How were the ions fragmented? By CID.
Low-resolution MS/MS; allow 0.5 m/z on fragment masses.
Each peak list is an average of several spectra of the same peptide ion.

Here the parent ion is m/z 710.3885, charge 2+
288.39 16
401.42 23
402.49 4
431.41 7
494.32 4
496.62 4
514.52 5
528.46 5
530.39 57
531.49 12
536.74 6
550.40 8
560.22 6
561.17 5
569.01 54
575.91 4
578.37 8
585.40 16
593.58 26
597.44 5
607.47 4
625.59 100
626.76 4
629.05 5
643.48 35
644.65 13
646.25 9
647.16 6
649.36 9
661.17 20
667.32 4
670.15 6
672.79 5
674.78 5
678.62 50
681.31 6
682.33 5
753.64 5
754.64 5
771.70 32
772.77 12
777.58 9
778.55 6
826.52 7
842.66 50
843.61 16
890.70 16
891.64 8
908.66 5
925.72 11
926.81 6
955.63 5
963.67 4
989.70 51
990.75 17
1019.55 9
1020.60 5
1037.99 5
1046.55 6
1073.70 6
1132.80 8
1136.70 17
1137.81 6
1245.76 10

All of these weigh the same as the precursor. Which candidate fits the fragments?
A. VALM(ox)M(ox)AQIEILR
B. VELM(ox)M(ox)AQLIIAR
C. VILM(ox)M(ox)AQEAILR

A fits best.

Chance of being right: 0.99
Fragment assignments: 288.39 y_2+, 401.42 y_3+, 402.49 y_3+ isotope, 431.41 b_4+, 530.39 y_4+, 531.49 y_4+ isotope, 550.40 a_5+, 569.01 y_9++, 578.37 b_5+, 625.59 y_10++, 643.48 y_5+, 644.65 y_5+ isotope, 649.36 b_6+, 661.17 y_11++, 753.64 y_6-H2O+, 754.64 y_6-NH3+, 771.70 y_6+, 772.77 y_6+ isotope, 777.58 b_7+, 842.66 y_7+, 843.61 y_7+ isotope, 890.70 b_8+, 891.64 b_8+ isotope, 989.70 y_8+, 990.75 y_8+ isotope, 1019.55 b_9+, 1020.60 b_9+ isotope, 1132.80 b_10+, 1136.70 y_9+, 1137.81 y_9+ isotope, 1245.76 b_11+